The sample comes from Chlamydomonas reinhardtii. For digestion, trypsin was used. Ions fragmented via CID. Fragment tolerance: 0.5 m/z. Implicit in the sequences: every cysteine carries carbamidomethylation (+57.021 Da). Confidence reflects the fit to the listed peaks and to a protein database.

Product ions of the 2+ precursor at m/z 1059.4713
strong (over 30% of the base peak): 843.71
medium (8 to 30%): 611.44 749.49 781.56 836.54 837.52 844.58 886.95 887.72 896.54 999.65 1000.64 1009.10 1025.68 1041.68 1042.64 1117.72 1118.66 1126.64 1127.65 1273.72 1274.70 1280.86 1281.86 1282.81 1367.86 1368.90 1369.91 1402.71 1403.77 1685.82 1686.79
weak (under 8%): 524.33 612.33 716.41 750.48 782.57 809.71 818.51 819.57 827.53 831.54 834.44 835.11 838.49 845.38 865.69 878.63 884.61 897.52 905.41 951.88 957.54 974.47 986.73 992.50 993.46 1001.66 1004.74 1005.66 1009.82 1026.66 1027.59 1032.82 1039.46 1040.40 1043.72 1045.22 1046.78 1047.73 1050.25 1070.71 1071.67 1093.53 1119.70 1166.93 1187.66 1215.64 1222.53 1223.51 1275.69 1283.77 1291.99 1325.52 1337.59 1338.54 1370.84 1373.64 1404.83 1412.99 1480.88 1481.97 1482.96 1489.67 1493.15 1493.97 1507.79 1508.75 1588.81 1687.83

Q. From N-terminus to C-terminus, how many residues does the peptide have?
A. Its length is 19 residues.

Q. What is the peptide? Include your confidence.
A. SEESPGEEFTEDGLSYTLK
Est. probability: 0.99

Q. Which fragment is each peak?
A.
mz,ion
524.33,y4
611.44,y5
612.33,y5 isotope
716.41,b7
781.56,y7
782.57,y7 isotope
843.71,y15^2+
886.95,y16^2+
896.54,y8
897.52,y8 isotope
974.47,b9-H2O
992.50,b9
993.46,b9 isotope
1025.68,y9
1026.66,y9 isotope
1093.53,b10
1126.64,y10
1127.65,y10 isotope
1222.53,b11
1223.51,b11 isotope
1273.72,y11
1274.70,y11 isotope
1337.59,b12
1338.54,b12 isotope
1402.71,y12
1403.77,y12 isotope
1489.67,b14-H2O
1507.79,b14
1508.75,b14 isotope
1588.81,y14
1685.82,y15
1686.79,y15 isotope

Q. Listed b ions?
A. b7, b9, b10, b11, b12 and b14.

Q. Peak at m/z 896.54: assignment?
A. The ion observed at m/z 896.54 is y8. It represents the last 8 residues (DGLSYTLK), charge 1+.